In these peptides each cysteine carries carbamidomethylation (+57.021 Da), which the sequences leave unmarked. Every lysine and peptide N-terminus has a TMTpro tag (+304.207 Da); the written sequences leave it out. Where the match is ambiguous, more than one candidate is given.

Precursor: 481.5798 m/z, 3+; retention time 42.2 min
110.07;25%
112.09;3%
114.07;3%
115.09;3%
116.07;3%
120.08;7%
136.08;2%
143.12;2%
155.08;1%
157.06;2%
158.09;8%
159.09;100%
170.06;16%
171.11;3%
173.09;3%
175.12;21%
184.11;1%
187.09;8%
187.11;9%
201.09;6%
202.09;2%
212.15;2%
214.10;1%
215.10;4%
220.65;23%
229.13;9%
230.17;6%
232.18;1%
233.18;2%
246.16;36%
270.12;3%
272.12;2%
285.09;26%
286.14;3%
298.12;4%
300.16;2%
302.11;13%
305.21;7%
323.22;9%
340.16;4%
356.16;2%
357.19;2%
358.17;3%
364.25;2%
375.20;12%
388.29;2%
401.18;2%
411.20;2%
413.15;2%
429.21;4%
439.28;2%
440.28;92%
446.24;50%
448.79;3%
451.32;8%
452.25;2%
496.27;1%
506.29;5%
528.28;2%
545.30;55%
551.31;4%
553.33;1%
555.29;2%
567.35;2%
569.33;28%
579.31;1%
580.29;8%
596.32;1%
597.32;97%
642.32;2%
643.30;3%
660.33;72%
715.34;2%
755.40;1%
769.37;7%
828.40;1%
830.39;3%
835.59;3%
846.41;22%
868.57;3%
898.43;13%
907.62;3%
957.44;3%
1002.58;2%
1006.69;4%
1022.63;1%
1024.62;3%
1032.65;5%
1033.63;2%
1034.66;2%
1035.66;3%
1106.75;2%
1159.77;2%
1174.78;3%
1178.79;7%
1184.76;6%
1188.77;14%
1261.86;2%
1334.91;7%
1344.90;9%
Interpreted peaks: 175.12 (y1+); 246.16 (y2+); 375.20 (y3+); 446.24 (y4+); 545.30 (y5+); 660.33 (y6+); 846.41 (y7+); 597.32 (b2+); 898.43 (b4+); 158.09 (y1-NH3+); 229.13 (y2-NH3+); 357.19 (y3-H2O+); 358.17 (y3-NH3+); 429.21 (y4-NH3+); 528.28 (y5-NH3+); 642.32 (y6-H2O+); 643.30 (y6-NH3+); 828.40 (y7-H2O+); 957.44 (y8-H2O+); 579.31 (b2-H2O+); 440.28 (a1+); 569.33 (a2+); 755.40 (a3+); 143.12 (int(VA-CO)); 171.11 (int(VA)); 173.09 (int(AE-CO)); 187.11 (int(DV-CO)); 201.09 (int(AE)); 215.10 (int(DV)); 272.12 (int(AEA)); 286.14 (int(DVA)); 300.16 (int(VAE)); 302.11 (int(WD)); 401.18 (int(WDV)); 112.09 (R-NH3 immonium); 136.08 (Y immonium); 159.09 (W immonium); 305.21 (tag ion)
Sequence: YEWDVAEAR
Chance of being right: 99%
Elemental formula: C59[13C]7H96N14[15N]2O20
Calculated monoisotopic mass: 1441.7162 Da
Backbone bonds with an ion: 7 of 8
Residues the ladder does not order: Y1-E2

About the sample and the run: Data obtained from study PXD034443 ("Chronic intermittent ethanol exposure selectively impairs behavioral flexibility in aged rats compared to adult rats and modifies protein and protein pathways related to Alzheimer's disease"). Organism(s): Rattus norvegicus. Recorded for this sample: material: hippocampus; time: young adult (8 weeks old at start); tmt mix: ethanol gavage and water gavage rats; fraction: 17. The peptides result from digestion with trypsin. The data come from Q Exactive HF.